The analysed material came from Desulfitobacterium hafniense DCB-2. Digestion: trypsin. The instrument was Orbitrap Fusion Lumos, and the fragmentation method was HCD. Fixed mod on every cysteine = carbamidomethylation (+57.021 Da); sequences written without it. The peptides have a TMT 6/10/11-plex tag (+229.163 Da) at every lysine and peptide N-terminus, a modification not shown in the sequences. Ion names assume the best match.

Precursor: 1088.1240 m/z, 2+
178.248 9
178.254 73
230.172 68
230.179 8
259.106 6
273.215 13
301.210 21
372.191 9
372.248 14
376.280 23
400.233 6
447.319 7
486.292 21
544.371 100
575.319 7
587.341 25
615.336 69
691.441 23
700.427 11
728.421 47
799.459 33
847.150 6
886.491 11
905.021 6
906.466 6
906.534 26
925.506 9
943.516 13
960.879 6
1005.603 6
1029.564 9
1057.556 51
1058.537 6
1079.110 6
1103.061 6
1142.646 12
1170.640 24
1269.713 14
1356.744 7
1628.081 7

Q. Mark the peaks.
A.
y1	376.280
y2	447.319
y3	544.371
y4	691.441
y6	906.534
y7	1005.603
b1	301.210
b2	372.248
b3	486.292
b4	615.336
b5	728.421
b6	799.459
b7	886.491
b8	943.516
b9	1057.556
b10	1170.640
b11	1269.713
b12	1356.744
b8-H2O	925.506
a1	273.215
a4	587.341
a5	700.427
a9	1029.564
a10	1142.646
parent-H2O++	1079.110
SGN internal	259.106
SGNL internal	372.191
tag ion	230.172

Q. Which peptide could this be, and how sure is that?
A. AANEIASGNLVSQFPAK
Probability correct: 0.99
Other candidates: nothing close

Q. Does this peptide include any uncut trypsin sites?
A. Missed cleavages: none.

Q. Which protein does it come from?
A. Methyl-accepting chemotaxis sensory transducer (Dhaf_3774, B8FRN0), residues 225 to 241.

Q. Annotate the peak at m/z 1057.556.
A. m/z 1057.556 is b9: the first 9 residues (AANEIASGN), charge 1+.